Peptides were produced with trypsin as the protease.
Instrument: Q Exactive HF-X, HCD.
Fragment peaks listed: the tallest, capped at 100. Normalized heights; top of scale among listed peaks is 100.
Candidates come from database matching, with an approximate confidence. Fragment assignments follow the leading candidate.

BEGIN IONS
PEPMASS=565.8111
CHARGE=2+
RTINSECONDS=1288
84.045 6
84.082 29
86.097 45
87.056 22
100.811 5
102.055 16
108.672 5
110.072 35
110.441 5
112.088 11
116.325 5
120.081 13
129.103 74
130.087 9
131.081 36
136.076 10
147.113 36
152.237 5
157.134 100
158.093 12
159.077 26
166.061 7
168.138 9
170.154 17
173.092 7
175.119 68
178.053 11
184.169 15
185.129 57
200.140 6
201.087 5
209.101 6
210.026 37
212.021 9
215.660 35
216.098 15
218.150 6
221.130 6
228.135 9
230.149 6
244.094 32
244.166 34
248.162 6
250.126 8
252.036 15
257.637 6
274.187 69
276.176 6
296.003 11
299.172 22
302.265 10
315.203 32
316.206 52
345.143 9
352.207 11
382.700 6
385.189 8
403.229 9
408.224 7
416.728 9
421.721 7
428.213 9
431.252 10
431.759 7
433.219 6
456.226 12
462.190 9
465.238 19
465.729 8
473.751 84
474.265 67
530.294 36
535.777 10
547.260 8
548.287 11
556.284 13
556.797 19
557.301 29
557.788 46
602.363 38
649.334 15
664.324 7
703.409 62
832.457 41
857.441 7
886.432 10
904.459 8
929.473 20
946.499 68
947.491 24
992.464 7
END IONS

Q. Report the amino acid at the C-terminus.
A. The residue is arginine (R).

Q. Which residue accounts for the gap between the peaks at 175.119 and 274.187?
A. The step is 99.068; valine (V) has residue mass 99.068 and matches it.

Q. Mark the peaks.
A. [(157.13, "a_2"), (473.75, "y_8++"), (274.19, "y_2"), (175.12, "y_1"), (946.50, "y_8"), (474.27, "y_4"), (703.41, "y_6"), (185.13, "b_2"), (86.10, "imm(L/I)"), (832.46, "y_7"), (602.36, "y_5"), (530.29, "y_9++"), (244.09, "int NE"), (84.08, "imm(K-NH3)"), (557.30, "parent-NH3++"), (299.17, "b_3"), (87.06, "imm(N)"), (929.47, "y_8-NH3"), (465.24, "y_8-NH3++"), (102.06, "imm(E)"), (216.10, "int NE-CO"), (158.09, "y_1-NH3"), (112.09, "imm(R-NH3)"), (352.21, "y_6++"), (428.21, "b_4"), (403.23, "y_3"), (416.73, "y_7++"), (345.14, "int NET"), (228.14, "int LN"), (857.44, "b_8"), (173.09, "int AE-CO"), (200.14, "int KA"), (230.15, "int TK"), (84.05, "imm(E-H2O)"), (201.09, "int AE")]

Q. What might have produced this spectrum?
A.
- ALNETKAEVR - 99%